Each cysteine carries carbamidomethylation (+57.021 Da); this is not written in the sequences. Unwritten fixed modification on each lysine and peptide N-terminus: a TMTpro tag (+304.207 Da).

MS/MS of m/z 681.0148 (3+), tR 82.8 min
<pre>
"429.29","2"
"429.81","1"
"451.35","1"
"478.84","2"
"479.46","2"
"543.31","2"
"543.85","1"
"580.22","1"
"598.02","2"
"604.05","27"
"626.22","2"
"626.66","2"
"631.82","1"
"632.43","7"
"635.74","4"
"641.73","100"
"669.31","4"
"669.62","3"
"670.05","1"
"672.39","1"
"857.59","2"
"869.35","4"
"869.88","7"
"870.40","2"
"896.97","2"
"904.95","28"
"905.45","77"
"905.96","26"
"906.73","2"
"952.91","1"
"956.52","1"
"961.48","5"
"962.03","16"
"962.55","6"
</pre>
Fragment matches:
* 904.95 = b15++
* 961.48 = b16++
* 869.35 = b14++
Candidates:
- WLPGVVEGNGHDGDAIT, 90%
Mods: only the fixed ones
Molecular formula: C84[13C]7H138N22[15N]2O29
Theoretical neutral mass: 2040.0237 Da
Intensity explained: 11%
Cleavages seen: 3 of 16
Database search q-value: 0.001
Neutral mass: 2040.023 Da

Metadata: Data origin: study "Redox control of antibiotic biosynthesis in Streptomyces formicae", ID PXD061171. Sample from Streptomyces formicae. The sample was digested using trypsin. The spectra come from Orbitrap Eclipse, and fragmentation was by CID. Low-resolution MS/MS; allow 0.5 m/z on fragment masses.